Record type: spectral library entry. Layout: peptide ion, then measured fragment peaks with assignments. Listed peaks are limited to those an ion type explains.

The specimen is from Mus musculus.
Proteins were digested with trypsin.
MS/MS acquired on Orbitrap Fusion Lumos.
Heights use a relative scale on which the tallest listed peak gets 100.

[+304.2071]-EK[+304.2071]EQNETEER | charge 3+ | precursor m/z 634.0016
(158.092 21) y1-NH3
(175.118 100) y1
(287.134 14) y2-NH3
(304.161 100) y2
(305.214 21) tag ion
(433.782 14) b2++
(434.256 27) b1
(498.304 22) b3++
(534.251 63) y4
(619.354 15) b5++
(663.294 16) y5
(760.308 19) y6-NH3
(777.335 26) y6
(905.393 47) y7
(1034.434 22) y8
Chance of being right: 99%

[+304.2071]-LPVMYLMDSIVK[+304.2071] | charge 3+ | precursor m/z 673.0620
(136.075 46) immonium Y
(305.214 6) tag ion
(360.158 3) int LMD
(390.303 5) a1
(418.298 38) b1
(451.319 43) y1
(515.351 4) b2
(550.388 64) y2
(586.424 3) a3
(614.419 40) b3
(663.472 7) y3
(717.466 4) a4
(745.459 100) b4
(750.503 6) y4
(865.529 8) y5
(880.526 7) a5
(908.521 58) b5
(996.569 4) y6
(1021.605 12) b6
(1336.693 4) b9-H2O
Chance of being right: 99%